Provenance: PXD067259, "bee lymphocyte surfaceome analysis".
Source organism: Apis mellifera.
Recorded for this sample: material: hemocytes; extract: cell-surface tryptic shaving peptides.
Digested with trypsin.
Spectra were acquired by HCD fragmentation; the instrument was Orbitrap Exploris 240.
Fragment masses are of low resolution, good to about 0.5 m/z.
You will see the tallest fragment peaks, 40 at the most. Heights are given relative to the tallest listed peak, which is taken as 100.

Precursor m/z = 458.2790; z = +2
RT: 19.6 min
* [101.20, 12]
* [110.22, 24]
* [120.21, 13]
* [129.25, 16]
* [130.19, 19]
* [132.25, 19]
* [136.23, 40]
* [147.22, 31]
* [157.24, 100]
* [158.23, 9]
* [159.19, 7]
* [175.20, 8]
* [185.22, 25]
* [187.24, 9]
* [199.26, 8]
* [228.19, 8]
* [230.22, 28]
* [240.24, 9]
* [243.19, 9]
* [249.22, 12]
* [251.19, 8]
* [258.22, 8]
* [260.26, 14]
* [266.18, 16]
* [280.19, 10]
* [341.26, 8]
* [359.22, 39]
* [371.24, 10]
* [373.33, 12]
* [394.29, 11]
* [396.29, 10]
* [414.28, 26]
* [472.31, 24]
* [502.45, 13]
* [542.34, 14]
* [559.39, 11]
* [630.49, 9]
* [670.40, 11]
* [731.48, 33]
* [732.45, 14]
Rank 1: ALTQELIK
How sure: 99%
Other possibilities: none in contention
Modifications: none | Formula: C41H74N10O13 | Error: -0.3 ppm | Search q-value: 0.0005 | Observed mass: 914.543 Da | Residues the ladder does not order: A1-L2
Peak labels: 129.25 -> y1-H2O; 147.22 -> y1; 157.24 -> a2; 185.22 -> b2; 243.19 -> y2-NH3; 258.22 -> a3; 260.26 -> y2; 373.33 -> y3; 396.29 -> b4-H2O; 414.28 -> b4; 502.45 -> y4; 630.49 -> y5; 731.48 -> y6; 732.45 -> y6 M+1